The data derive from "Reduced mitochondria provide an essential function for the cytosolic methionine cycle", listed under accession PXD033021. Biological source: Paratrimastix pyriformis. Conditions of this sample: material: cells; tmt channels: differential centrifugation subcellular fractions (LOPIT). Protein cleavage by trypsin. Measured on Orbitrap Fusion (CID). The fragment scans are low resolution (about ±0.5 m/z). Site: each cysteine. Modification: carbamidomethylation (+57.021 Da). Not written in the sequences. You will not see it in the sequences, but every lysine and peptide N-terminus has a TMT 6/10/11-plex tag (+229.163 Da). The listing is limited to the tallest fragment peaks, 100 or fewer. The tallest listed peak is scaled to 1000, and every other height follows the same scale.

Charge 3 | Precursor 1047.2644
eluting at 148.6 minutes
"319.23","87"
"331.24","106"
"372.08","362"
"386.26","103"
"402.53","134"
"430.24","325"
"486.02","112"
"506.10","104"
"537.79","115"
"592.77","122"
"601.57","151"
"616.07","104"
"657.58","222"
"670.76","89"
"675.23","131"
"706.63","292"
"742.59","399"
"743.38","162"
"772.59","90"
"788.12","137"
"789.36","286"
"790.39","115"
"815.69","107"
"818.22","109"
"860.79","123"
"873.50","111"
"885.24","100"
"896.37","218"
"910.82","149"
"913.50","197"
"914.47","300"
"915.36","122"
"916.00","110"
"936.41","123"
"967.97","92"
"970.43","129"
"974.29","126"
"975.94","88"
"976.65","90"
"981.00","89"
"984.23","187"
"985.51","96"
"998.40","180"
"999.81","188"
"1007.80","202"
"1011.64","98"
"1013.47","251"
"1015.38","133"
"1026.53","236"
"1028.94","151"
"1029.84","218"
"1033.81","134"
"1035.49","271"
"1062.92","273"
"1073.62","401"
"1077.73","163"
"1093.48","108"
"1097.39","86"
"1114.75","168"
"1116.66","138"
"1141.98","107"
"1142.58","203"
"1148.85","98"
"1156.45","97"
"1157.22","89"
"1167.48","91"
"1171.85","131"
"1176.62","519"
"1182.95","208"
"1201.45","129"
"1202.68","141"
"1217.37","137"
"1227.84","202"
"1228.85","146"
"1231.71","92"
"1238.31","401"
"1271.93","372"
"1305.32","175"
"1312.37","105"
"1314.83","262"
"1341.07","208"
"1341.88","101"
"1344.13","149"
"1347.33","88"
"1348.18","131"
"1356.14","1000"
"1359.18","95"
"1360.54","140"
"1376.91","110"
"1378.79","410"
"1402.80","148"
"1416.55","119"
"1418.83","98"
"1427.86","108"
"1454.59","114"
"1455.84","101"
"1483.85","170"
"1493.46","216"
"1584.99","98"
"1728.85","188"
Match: TVPFDANVQILEGDALITVGDKPIR [confident, 99%]
Modified residues: only the fixed ones
Calculated monoisotopic mass: 3138.7694 Da
Share of listed intensity explained: 36%
Bond coverage: 13 of 24
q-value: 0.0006
Protein match: Cytoplasmic dynein 2 heavy chain 1 (PAPYR_7168, A0ABQ8UDJ7)
Protein's organism: Paratrimastix pyriformis
Stretches of unproven order: P3-D5, A6-V8, E12-D14, T18-V19, G20-D21, K22-R25
Peak identities:
- 742.59: y4
- 372.08: y4^2
- 914.47: y6
- 1114.75: y8
- 1227.84: y9
- 1341.07: y10
- 706.63: y11^2
- 913.50: y15^2
- 970.43: y16^2
- 1176.62: y20^2
- 1356.14: y23^2
- 331.24: b1
- 430.24: b2
- 789.36: b5
- 1073.62: b8
- 1314.83: b10
- 1427.86: b11
- 1728.85: b14
- 1013.47: b17^2 or y7
- 790.39: b5 iso1
- 915.36: y6 iso1
- 1228.85: y9 iso1
- 1341.88: y10 iso1